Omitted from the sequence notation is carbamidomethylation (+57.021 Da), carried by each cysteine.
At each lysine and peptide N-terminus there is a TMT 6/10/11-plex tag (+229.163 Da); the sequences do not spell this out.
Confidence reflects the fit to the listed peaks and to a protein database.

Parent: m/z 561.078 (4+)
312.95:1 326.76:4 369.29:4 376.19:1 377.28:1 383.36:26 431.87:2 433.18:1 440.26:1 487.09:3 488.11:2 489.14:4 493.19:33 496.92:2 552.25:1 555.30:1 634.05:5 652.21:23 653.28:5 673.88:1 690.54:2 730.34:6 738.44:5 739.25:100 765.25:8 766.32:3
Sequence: VCYLPLNTFLLRPLHR
Confidence in the match: 0.90
PTMs: only the fixed ones | Chemical formula: C102[13C]4H170N27[15N]O23S | Theoretical neutral mass: 2240.2819 Da | Matched intensity: 82% | Backbone bonds with an ion: 4 of 15 | Species: Mus musculus
Peak assignments:
312.95 1 n/a
326.76 4 n/a
369.29 4 n/a
376.19 1 n/a
377.28 1 n/a
383.36 26 b4^2
431.87 2 n/a
433.18 1 n/a
440.26 1 n/a
487.09 3 n/a
488.11 2 n/a
489.14 4 b2
493.19 33 y12^3
496.92 2 n/a
552.25 1 n/a
555.30 1 n/a
634.05 5 n/a
652.21 23 b3
653.28 5 b3 M+1
673.88 1 n/a
690.54 2 y11^2
730.34 6 n/a
738.44 5 n/a
739.25 100 y12^2
765.25 8 b4
766.32 3 b4 M+1

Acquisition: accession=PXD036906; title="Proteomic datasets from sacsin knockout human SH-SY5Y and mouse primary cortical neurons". Species of origin: Mus musculus. enzyme=trypsin. Fragmentation = CID. The fragment scans are low resolution (about ±0.5 m/z).